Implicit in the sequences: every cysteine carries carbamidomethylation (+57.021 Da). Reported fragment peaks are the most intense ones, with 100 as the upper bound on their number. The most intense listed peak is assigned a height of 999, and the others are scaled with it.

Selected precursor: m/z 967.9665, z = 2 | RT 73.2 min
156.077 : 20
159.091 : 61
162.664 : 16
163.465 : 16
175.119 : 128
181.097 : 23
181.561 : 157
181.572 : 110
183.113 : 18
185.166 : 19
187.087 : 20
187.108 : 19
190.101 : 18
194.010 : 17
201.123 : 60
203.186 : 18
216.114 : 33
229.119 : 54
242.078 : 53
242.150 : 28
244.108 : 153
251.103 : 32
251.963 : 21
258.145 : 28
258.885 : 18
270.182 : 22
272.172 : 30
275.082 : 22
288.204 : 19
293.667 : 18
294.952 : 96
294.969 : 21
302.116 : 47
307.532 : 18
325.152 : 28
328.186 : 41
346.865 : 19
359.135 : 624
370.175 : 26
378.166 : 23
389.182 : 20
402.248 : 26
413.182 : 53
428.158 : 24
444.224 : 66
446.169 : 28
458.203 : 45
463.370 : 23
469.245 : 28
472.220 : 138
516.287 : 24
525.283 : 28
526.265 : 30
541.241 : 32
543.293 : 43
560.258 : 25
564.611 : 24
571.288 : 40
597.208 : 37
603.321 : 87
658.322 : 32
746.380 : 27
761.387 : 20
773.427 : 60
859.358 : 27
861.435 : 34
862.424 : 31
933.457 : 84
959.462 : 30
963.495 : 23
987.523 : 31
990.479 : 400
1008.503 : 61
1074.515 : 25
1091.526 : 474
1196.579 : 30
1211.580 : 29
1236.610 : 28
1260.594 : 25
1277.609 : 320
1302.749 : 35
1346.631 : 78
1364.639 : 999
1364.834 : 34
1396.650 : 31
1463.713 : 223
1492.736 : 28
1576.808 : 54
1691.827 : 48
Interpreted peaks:
mz,ion
175.119,y1 +R
288.204,y2 +I
402.248,y3 +N
516.287,y4 +N
603.321,y5 +S
773.427,y6 +K(+42.01)
933.457,y7 +C
990.479,y8 +G
1091.526,y9 +T
1277.609,y10 +W
1364.639,y11 +S
1463.713,y12 +V
1691.827,y14 +DL
244.108,b2 +GW
359.135,b3 +D
472.220,b4 +L
571.288,b5 +V
658.322,b6 +S
1346.631,y11-H2O
216.114,a2
444.224,a4
543.293,a5
187.108,internal VS
201.123,internal DL-CO
229.119,internal DL
258.145,internal K(+42.01)S
302.116,internal WD
328.186,internal DLV
159.091,imm(W)
Sequence: GWDLVSWTGCK(+42.01)SNNIR, probability 99%
Modifications: acetylation on K11 | Molecular formula: C84H127N25O26S | Bonds covered: 14 of 15 | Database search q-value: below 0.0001 | Protein's organism: Saccharomyces cerevisiae | Observed mass: 1933.918 Da | Order taken from the database: G1-W2

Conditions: Organism: Saccharomyces cerevisiae. The protease used was trypsin. Mass spectrometer: Orbitrap Eclipse. Fragmentation method: HCD.